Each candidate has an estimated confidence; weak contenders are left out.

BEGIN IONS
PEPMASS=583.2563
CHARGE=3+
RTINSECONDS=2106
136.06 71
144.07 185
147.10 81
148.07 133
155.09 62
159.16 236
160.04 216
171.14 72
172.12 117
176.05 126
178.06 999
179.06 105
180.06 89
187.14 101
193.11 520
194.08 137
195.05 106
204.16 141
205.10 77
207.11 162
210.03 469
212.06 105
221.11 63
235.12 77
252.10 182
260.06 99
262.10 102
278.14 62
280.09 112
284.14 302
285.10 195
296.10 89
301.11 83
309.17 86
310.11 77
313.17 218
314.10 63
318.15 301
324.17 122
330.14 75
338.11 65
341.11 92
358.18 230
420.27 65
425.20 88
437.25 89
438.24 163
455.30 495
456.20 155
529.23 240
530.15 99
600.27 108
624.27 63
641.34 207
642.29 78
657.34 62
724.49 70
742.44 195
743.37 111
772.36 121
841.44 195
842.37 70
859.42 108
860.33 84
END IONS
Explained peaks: imm(Y) at 136.06, y1 at 147.10, imm(W) at 159.16, y2-NH3 at 187.14, a1 at 193.11, y2 at 204.16, b1 at 221.11, b5++ or y3-NH3 at 301.11, y3 at 318.15, a2 at 330.14, b2 at 358.18, y4-H2O at 437.25, y4-NH3 at 438.24, y4 at 455.30, y4 iso1 at 456.20, b4 at 529.23, b4 iso1 at 530.15, b5 at 600.27, y5-NH3 at 624.27, y5 at 641.34, y5 iso1 at 642.29, b6 at 657.34, y6 at 742.44, y6 iso1 at 743.37, b7 at 772.36, b8 at 859.42
Peptide: (cam)-YHGNAGDSFTWHNGK
P(correct): 55%
Other candidates: YH(cam)GNAGDSFTWHNGK, probability 20%
The site of the modification is ambiguous.

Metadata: The proteins underwent trypsin digestion. Ion dissociation was performed by HCD. Fragment masses are of low resolution, good to about 0.5 m/z.